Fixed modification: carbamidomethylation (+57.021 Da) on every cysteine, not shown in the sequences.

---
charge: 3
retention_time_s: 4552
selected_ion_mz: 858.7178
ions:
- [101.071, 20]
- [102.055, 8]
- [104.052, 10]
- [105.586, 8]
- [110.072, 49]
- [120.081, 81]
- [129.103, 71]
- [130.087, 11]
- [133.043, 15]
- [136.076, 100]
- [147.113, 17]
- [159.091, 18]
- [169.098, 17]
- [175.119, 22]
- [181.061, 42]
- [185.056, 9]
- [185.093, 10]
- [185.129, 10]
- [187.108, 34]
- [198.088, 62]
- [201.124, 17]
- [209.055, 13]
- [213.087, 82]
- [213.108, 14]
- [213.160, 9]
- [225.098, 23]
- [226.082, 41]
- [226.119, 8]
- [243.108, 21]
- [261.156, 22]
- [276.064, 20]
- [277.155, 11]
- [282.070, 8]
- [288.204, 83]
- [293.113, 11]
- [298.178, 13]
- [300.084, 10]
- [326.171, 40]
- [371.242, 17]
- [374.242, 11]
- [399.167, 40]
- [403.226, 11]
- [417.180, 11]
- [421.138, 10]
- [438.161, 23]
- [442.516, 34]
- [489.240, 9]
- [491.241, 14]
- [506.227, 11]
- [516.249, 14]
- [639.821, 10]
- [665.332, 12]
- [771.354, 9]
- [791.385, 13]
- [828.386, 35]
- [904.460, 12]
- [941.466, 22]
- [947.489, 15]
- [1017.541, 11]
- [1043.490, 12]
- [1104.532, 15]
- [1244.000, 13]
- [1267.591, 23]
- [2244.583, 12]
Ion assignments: 175.119: y_1 +R, 288.204: y_2 +L, 403.226: y_3 +D, 665.332: y_5 +FD, 828.386: y_6 +Y, 941.466: y_7 +I, 1104.532: y_8 +Y, 1267.591: y_9 +Y, 187.108: a_2, 399.167: internal DPW, 120.081: F immonium, 133.043: C(cam) immonium, 136.076: Y immonium, 159.091: W immonium
Matches:
1. VDCDPWDAYGKYYIYFDDLR, probable, 90%
PTMs: only the fixed ones | Calculated monoisotopic mass: 2573.1209 Da | Precursor error: +4.1 ppm | Matched intensity: 35% | Cleavages seen: 8 of 19 | Protein match: Flagellar filament outer layer protein FlaA (FUT82_03555, A0A0B7GZY4) | Observed mass: 2573.132 Da | Order not shown by the fragments: V1-K11, F16-D17

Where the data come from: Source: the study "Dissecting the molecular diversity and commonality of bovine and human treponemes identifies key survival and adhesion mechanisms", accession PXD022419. The sample: material: cell pellet. enzyme=trypsin. Which instrument? Q Exactive.